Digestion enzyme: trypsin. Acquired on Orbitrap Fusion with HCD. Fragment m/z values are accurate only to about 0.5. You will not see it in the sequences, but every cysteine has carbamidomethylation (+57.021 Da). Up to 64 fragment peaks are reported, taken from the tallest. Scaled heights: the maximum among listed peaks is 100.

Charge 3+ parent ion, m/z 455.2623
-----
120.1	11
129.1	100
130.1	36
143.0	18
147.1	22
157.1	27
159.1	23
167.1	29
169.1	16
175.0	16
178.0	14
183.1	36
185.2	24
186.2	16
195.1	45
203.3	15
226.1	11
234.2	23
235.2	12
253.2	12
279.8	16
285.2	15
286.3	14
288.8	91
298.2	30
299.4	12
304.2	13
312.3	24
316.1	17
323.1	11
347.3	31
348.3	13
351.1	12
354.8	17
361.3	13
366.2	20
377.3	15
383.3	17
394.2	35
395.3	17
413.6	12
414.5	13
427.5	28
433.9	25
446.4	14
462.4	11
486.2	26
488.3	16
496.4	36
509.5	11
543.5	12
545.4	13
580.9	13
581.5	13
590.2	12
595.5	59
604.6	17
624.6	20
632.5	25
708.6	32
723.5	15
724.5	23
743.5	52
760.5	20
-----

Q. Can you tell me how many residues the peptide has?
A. Peptide length = 13 residues.

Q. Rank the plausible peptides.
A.
#1 AKGHPIQGIDISK	99%

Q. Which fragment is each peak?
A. y1-H2O or b3^2 129.1 | b2-NH3 183.1 | b4 394.2 | y3 347.3 | y6 632.5 | y2 234.2 | y1 147.1 | y7 760.5 | y4 462.4 | b10^2 509.5

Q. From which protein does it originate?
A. Glycoside hydrolase (BK022_09580, A0A1S1PA45), residues 56 to 68.